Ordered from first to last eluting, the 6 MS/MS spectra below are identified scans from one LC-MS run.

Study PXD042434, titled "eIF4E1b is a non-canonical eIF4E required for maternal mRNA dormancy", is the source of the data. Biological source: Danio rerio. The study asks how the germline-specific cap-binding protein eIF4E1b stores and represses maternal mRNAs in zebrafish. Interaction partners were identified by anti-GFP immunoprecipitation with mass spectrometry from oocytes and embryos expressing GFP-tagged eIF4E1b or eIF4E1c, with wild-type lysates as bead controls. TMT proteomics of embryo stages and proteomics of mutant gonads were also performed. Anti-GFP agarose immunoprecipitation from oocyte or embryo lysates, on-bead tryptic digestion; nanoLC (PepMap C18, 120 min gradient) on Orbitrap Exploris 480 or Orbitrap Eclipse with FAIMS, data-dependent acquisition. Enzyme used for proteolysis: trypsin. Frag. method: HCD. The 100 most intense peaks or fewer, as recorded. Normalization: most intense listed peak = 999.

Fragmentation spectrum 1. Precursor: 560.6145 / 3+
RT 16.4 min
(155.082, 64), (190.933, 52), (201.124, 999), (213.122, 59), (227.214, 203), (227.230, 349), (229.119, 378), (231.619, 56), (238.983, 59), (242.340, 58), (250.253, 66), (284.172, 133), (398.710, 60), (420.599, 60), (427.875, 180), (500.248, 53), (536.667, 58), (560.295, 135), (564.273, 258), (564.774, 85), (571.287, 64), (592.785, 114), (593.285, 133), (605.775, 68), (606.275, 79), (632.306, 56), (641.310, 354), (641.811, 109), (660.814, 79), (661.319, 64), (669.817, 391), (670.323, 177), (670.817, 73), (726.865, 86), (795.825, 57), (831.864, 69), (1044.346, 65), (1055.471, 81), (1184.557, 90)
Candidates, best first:
1. DIIGPGPGHQHASEHK: 0.99
Error: +2.4 ppm; Intensity explained: 65%; From protein: N-alpha-acetyltransferase 30 (naa30, F1RAT9)
Assigned peaks:
  155.082 int. GP
  201.124 a2+
  229.119 b2+
  284.172 y2+
  500.248 y4+
  564.273 y10++
  564.774 y10++ iso1
  571.287 y5+
  592.785 y11++
  593.285 y11++ iso1
  632.306 y12-H2O++
  641.310 y12++
  641.811 y12++ iso1
  660.814 y13-H2O++
  661.319 y13-H2O++ iso1
  669.817 y13++
  670.323 y13++ iso1
  1184.557 y11+

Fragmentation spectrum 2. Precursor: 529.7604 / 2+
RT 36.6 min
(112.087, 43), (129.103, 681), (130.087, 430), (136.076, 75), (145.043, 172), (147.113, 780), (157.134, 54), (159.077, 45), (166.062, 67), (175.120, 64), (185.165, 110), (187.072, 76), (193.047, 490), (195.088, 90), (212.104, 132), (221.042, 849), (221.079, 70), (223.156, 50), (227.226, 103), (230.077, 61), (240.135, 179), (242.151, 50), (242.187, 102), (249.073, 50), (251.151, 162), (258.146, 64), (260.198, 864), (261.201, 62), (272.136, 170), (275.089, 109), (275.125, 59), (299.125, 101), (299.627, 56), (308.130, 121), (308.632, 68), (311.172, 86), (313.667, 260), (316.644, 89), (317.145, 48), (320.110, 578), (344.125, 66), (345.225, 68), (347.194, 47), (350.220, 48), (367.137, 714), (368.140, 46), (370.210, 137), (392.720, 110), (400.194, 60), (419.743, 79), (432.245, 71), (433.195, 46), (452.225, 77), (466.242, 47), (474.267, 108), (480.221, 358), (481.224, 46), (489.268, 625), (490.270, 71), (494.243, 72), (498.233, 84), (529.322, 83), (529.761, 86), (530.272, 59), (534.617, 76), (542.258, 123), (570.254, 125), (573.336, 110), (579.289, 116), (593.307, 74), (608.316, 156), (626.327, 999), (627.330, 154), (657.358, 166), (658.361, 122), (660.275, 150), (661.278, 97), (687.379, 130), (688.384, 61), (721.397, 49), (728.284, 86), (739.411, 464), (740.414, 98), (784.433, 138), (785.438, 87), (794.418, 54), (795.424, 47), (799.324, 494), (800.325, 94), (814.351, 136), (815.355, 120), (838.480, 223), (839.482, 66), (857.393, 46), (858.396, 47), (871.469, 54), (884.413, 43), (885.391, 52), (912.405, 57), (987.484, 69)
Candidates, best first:
1. AC[+45.9877]VIHGGDLK: 0.90
From protein: Sodium/potassium-transporting ATPase subunit alpha (atp1a1a.1, Q9DGL6)
Assigned peaks:
  129.103 y1-H2O+
  130.087 y1-NH3+
  147.113 y1+
  193.047 a2+
  195.088 int. HG
  221.042 b2+
  221.079 int. C[+45.9877]V-CO
  223.156 int. IH-CO
  230.077 int. GGD
  242.187 y2-H2O+
  249.073 int. C[+45.9877]V
  251.151 int. IH
  260.198 y2+
  261.201 y2+ iso1
  313.667 y6++
  320.110 b3+
  350.220 int. VIH
  367.137 int. HGGD
  368.140 int. HGGD iso1
  370.210 y7++
  419.743 y8++
  432.245 y4+
  433.195 b4+
  489.268 y5+
  490.270 y5+ iso1
  494.243 y9++
  529.761 precursor++
  542.258 a5+
  570.254 b5+
  608.316 y6-H2O+
  626.327 y6+
  627.330 y6+ iso1
  721.397 y7-H2O+
  739.411 y7+
  740.414 y7+ iso1
  799.324 b8+
  800.325 b8+ iso1
  838.480 y8+
  839.482 y8+ iso1
  884.413 a9+
  912.405 b9+
  987.484 y9+

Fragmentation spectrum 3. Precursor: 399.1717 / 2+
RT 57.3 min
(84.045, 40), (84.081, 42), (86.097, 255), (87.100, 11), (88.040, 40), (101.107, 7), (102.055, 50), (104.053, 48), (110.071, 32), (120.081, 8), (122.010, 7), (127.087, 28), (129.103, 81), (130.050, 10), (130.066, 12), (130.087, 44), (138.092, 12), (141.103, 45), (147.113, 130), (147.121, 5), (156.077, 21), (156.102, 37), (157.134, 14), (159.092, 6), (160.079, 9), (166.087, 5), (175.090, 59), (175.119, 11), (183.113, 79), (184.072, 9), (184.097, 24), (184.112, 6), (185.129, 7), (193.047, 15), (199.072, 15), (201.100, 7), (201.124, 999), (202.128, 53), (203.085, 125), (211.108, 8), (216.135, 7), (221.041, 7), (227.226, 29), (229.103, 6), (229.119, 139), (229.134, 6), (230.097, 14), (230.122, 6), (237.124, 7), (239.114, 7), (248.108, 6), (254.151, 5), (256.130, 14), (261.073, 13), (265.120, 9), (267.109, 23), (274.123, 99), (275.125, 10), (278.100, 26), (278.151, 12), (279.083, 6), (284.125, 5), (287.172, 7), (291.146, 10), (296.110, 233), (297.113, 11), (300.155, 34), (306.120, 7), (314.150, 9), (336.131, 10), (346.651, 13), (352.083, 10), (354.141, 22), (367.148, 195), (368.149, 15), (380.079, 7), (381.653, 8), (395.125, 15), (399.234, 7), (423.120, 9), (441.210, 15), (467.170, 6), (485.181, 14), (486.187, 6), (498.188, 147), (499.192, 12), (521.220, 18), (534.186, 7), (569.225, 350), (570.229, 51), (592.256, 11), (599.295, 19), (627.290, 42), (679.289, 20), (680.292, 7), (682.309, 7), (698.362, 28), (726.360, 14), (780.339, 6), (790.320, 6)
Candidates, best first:
1. DLAMAC[+45.9877]K: 0.90
From protein: Hsc70-interacting protein (st13, Q6NX98)
Assigned peaks:
  84.081 K-NH3 immonium
  86.097 L/I immonium
  87.100 L/I immonium iso1
  88.040 a1+
  101.107 K immonium
  104.053 M immonium
  129.103 y1-H2O+
  130.087 y1-NH3+
  147.113 y1+
  157.134 int. LA-CO
  175.090 int. AM-CO
  185.129 int. LA
  193.047 int. AC[+45.9877]-CO
  201.124 a2+
  202.128 a2+ iso1
  203.085 int. AM
  211.108 b2-H2O+
  221.041 int. AC[+45.9877]
  229.119 b2+
  230.122 b2+ iso1
  274.123 int. AMA
  275.125 int. AMA iso1
  278.100 y2-H2O+
  279.083 y2-NH3+
  296.110 y2+
  297.113 y2+ iso1
  300.155 b3+
  352.083 int. MAC[+45.9877]
  367.148 y3+
  368.149 y3+ iso1
  423.120 int. AMAC[+45.9877]
  498.188 y4+
  499.192 y4+ iso1
  569.225 y5+
  570.229 y5+ iso1
  682.309 y6+

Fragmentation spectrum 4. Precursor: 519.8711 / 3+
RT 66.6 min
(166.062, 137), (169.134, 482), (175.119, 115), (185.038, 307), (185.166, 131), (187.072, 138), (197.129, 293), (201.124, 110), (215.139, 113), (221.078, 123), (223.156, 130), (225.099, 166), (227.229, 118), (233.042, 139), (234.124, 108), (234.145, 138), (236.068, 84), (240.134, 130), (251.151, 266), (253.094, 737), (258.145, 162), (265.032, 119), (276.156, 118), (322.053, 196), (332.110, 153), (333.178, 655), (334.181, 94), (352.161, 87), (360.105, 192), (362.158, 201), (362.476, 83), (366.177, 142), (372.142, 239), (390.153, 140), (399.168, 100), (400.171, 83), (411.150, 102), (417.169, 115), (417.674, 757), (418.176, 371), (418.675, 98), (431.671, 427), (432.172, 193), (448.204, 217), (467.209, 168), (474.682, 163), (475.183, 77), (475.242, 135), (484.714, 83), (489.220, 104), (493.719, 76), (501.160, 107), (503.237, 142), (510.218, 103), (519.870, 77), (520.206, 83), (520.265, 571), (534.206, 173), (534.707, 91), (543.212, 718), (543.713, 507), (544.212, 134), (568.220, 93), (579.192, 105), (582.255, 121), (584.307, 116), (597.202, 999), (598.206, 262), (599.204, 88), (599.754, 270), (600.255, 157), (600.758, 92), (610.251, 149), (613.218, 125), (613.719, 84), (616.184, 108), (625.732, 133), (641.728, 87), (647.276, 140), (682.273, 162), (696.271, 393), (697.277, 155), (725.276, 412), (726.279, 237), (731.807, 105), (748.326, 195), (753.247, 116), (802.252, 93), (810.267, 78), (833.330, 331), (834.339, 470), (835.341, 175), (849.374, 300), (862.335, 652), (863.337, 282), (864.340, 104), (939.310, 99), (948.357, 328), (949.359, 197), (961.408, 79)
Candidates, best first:
1. [-17.0265]-QC[+45.9877]VLHDHVC[+45.9877]DGEK: 0.90
From protein: Uncharacterized protein si:dkey-88l16.3 isoform X1 (si:dkey-88l16.3, A0AC58GLH5)
Assigned peaks:
  187.072 int. GE
  223.156 int. LH-CO
  225.099 int. HD-CO
  233.042 a2+
  251.151 int. LH
  253.094 int. HD
  258.145 y2-H2O+
  265.032 int. C[+45.9877]D
  276.156 y2+
  322.053 int. C[+45.9877]DG
  332.110 a3+
  333.178 y3+
  334.181 y3+ iso1
  352.161 int. DHV
  360.105 b3+
  362.158 int. C[+45.9877]VL
  366.177 int. LHD
  390.153 int. HDH
  400.171 y10+++
  417.169 y7++
  431.671 b7++
  432.172 b7++ iso1
  448.204 y4+
  474.682 y8++
  475.183 y8++ iso1
  489.220 int. HDHV
  501.160 int. DHVC[+45.9877]
  503.237 int. LHDH
  519.870 precursor+++
  520.206 precursor+++ iso1
  534.206 y9-H2O++
  534.707 y9-H2O++ iso1
  543.212 y9++
  543.713 y9++ iso1
  544.212 y9++ iso2
  579.192 y5-H2O+
  582.255 a5+
  597.202 y5+
  598.206 y5+ iso1
  599.204 y5+ iso2
  599.754 y10++
  600.255 y10++ iso1
  600.758 y10++ iso2
  610.251 b5+
  613.218 b10++
  613.719 b10++ iso1
  641.728 b11++
  696.271 y6+
  697.277 a6+
  725.276 b6+
  726.279 b6+ iso1
  833.330 y7+
  834.339 a7+
  835.341 a7+ iso1
  862.335 b7+
  863.337 b7+ iso1
  864.340 b7+ iso2
  948.357 y8+
  949.359 y8+ iso1
  961.408 b8+

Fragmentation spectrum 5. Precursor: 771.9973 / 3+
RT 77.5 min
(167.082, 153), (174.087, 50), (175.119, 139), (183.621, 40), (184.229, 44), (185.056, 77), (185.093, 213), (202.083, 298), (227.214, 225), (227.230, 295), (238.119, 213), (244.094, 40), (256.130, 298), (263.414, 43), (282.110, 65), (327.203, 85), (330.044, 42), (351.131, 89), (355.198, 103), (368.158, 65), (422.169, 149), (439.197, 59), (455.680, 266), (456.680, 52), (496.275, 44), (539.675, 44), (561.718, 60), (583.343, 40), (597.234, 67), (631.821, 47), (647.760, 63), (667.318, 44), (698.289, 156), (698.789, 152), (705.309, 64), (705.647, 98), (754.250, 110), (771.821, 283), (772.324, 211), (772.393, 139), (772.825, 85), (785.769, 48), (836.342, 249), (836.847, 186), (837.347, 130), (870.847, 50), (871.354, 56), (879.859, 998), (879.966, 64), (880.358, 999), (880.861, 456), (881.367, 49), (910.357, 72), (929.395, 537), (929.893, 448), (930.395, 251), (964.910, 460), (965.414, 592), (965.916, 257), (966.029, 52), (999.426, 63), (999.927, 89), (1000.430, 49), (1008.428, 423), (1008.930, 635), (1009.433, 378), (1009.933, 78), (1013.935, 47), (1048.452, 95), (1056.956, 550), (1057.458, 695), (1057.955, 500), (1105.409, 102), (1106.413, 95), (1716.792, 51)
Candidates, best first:
1. SNPSAVSEFTTAPDRPSC[+45.9877]PC[+45.9877]R: 0.90
From protein: Fibronectin type-III domain-containing protein 3A isoform X1 (fndc3a, A0AC58HEC7)
Assigned peaks:
  167.082 int. PS-H2O
  174.087 a2+
  175.119 y1+
  185.056 b2-NH3+
  185.093 int. PS
  202.083 b2+
  238.119 int. PSA-H2O
  256.130 int. PSA
  282.110 b3-NH3+
  355.198 int. PSAV
  368.158 b4-H2O+
  439.197 b5-H2O+
  455.680 y7++
  561.718 y9++
  597.234 y10++
  647.760 y11++
  698.289 y12++
  698.789 y12++ iso1
  754.250 y6+
  836.342 y14++
  836.847 y14++ iso1
  837.347 y14++ iso2
  870.847 y15-H2O++
  871.354 y15-H2O++ iso1
  879.859 y15++
  880.358 y15++ iso1
  880.861 y15++ iso2
  881.367 y15++ iso3
  910.357 y7+
  929.395 y16++
  929.893 y16++ iso1
  930.395 y16++ iso2
  964.910 y17++
  965.414 y17++ iso1
  965.916 y17++ iso2
  999.426 y18-H2O++
  999.927 y18-H2O++ iso1
  1000.430 y18-H2O++ iso2
  1008.428 y18++
  1008.930 y18++ iso1
  1009.433 y18++ iso2
  1009.933 y18++ iso3
  1056.956 y19++
  1057.458 y19++ iso1
  1057.955 y19++ iso2
  1105.409 y9-NH3+
  1106.413 y9-NH3+ iso1

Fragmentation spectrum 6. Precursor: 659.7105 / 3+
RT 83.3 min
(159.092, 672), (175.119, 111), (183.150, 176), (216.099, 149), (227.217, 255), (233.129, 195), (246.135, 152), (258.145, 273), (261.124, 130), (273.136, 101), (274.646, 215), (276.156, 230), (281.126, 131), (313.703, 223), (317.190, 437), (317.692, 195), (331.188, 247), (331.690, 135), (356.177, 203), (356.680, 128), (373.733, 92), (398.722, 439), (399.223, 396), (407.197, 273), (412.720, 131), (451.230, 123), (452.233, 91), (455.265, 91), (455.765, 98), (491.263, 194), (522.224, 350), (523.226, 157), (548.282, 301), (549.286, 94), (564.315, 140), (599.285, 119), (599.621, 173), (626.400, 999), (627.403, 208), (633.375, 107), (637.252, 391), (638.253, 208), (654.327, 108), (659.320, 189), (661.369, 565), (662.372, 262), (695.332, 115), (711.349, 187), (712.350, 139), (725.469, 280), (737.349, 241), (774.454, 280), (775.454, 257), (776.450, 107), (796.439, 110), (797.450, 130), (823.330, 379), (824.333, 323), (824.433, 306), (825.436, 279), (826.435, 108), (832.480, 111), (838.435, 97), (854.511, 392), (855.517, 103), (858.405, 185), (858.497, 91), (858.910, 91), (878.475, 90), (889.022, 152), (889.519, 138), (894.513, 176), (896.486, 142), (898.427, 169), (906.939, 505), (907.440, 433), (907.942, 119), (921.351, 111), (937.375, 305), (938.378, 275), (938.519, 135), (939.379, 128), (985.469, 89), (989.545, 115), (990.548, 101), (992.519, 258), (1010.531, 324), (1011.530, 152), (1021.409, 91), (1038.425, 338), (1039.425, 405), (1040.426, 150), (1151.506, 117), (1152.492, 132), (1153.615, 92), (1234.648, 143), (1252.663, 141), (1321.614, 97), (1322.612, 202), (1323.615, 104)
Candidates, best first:
1. EAIIRPTDNIEVPQLIR: 0.99
Error: +2.1 ppm; Intensity explained: 19%; From protein: Translocation protein SEC63 homolog (sec63, Q6DGY6)
Assigned peaks:
  175.119 y1+
  313.703 y5++
  626.400 y5+
  627.403 y5+ iso1
  725.469 y6+
  832.480 y14++
  854.511 y7+
  855.517 y7+ iso1
  878.475 b8-H2O+
  889.022 y15++
  889.519 y15++ iso1
  896.486 b8+
  992.519 b9-H2O+
  1010.531 b9+
  1011.530 b9+ iso1
  1234.648 b11-H2O+
  1252.663 b11+